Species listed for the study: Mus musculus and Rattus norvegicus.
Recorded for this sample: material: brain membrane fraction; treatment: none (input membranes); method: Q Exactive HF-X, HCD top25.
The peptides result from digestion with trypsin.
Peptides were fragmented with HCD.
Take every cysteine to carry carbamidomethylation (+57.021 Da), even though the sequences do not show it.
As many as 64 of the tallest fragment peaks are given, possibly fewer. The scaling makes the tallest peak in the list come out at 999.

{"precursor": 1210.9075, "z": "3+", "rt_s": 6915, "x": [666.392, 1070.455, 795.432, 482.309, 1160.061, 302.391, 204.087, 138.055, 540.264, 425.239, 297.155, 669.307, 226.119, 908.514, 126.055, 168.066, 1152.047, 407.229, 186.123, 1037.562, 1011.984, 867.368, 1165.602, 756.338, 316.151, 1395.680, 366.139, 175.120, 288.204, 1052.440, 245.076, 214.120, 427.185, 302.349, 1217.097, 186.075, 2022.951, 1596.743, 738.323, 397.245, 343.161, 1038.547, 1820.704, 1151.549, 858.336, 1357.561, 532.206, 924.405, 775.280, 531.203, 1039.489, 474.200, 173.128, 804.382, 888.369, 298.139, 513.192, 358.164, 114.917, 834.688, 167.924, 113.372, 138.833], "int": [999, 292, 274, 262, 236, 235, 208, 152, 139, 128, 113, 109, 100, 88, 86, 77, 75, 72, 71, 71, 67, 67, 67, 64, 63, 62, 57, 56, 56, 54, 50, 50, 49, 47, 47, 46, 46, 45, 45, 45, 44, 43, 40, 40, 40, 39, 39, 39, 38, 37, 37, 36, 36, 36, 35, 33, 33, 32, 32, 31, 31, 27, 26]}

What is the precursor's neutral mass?
The calculation (m/z − 1.00728) × 3 returns 3629.701 Da.

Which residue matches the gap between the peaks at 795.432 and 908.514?
Taking the difference yields 113.082, in agreement with leucine or isoleucine (L/I), residue mass 113.084.

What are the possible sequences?
#1 [Gln->pyro-Glu]-QISIDESENAELPQAPEAENSTEQELEPSPPLR [0.99]

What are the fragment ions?
y1 (175.120) | y2 (288.204) | y4 (482.309) | y6 (666.392) | y7 (795.432) | y8 (908.514) | y9 (1037.562) | y10 (1165.602) | y12 (1395.680) | y18 (2022.951) | y18++ (1011.984) | y21++ (1160.061) | b4 (425.239) | b5 (540.264) | b6 (669.307) | b7 (756.338) | b10 (1070.455) | y21-NH3++ (1151.549) | b4-H2O (407.229) | b7-H2O (738.323) | b8-H2O (867.368) | b10-H2O (1052.440) | a4 (397.245) | int(PQ) (226.119) | int(DE) (245.076) | int(PQA) (297.155) | int(APE) (298.139) | int(SID) (316.151) | int(IDE) (358.164) | int(PEAE) (427.185) | y21-NH3++ iso1 (1152.047)

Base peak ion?
The annotation at m/z 666.392 is y6, which stands for the last 6 residues (PSPPLR), charge 1+.